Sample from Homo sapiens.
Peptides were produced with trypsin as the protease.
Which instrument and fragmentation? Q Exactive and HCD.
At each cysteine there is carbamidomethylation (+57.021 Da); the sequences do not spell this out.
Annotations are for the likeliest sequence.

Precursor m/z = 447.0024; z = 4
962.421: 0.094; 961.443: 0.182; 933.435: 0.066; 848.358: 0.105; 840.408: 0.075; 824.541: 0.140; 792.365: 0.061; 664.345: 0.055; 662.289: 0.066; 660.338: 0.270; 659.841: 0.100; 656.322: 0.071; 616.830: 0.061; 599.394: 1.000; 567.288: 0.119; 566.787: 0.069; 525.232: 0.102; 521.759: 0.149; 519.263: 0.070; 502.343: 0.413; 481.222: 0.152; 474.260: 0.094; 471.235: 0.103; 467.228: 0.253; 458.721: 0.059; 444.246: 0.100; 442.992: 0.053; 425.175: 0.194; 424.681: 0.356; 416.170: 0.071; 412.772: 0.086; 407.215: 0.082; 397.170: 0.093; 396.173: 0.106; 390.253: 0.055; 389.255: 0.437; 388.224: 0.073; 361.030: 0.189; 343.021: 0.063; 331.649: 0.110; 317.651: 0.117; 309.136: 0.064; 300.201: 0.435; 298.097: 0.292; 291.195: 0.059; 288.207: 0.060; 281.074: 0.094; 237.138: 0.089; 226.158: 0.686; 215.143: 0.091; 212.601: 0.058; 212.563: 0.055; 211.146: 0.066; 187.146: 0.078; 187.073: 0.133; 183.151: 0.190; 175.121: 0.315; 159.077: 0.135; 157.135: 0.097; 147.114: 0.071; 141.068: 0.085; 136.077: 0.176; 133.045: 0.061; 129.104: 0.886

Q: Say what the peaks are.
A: a1+ (133.045), EG-CO internal (159.077), y1+ (175.121), LP-CO internal (183.151), EG internal (187.073), LT-CO internal (187.146), LP internal (211.146), LT internal (215.143), PK internal (226.158), HV internal (237.138), y2+ (288.207), y5-H2O++ (291.195), b2+ (298.097), y5++ (300.201), b5++ (331.649), y3+ (389.255), b6++ (396.173), b3+ (397.170), y7++ (412.772), b7-NH3++ (416.170), b7++ (424.681), b8++ (481.222), y4+ (502.343), b4+ (525.232), y5+ (599.394), b5+ (662.289), y7+ (824.541), b7+ (848.358), b8+ (961.443)

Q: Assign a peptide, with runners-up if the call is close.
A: CHVQHEGLPKPLTLR - 0.99

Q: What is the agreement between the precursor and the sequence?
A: We calculate m/z 446.9952, so the error is +16.2 ppm.

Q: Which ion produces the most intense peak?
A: m/z 599.394 is y5+: the last 5 residues (PLTLR), charge 1+.